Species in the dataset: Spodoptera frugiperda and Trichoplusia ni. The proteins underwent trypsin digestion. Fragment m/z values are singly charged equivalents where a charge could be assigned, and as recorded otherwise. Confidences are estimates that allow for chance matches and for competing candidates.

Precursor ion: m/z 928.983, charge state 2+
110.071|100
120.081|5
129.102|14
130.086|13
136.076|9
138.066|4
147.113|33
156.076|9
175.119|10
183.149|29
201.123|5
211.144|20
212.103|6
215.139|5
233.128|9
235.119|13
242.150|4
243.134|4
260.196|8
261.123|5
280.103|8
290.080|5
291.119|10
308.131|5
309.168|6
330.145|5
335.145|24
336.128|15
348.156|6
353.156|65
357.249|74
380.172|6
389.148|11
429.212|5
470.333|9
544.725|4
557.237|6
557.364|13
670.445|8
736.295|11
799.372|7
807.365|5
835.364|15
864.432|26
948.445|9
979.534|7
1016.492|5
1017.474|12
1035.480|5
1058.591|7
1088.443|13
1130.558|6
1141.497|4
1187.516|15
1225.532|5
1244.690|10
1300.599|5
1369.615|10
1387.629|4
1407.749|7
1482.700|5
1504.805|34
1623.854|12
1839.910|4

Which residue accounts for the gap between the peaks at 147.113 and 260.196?
Peak-to-peak difference 113.083; matches leucine or isoleucine (L/I), residue mass 113.084.

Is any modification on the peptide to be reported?
Yes. Mods: carbamidomethylation on C8.

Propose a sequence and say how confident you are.
TNHPYSVC[+57.0215]EVISLPIK
ID confidence: very high, 99%

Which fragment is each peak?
{"Imm-H": 110.071, "y1-H2O": 129.102, "y1-NH3": 130.086, "Imm-Y": 136.076, "y1": 147.113, "int. LP-CO": 183.149, "int. IS": 201.123, "int. LP": 211.144, "int. PY-CO": 233.128, "int. HP": 235.119, "y2": 260.196, "int. PY": 261.123, "int. C[+57.0215]E": 290.080, "int. PYS-H2O": 330.145, "b3-H2O": 335.145, "b3-NH3": 336.128, "int. PYS": 348.156, "b3": 353.156, "y3": 357.249, "int. VC[+57.0215]E": 389.148, "y4": 470.333, "b9^2": 544.725, "y5": 557.364, "y6": 670.445, "int. PYSVC[+57.0215]E": 736.295, "b7": 799.372, "y9": 1058.591, "b9": 1088.443, "b10": 1187.516, "y11": 1244.690, "b11": 1300.599, "b12-H2O": 1369.615, "b12": 1387.629, "y12": 1407.749, "b13-H2O": 1482.700, "y13": 1504.805, "y14-H2O": 1623.854}

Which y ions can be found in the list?
y1, y2, y3, y4, y5, y6, y9, y11, y12 and y13.

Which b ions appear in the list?
b3, b7, b9, b10, b11 and b12.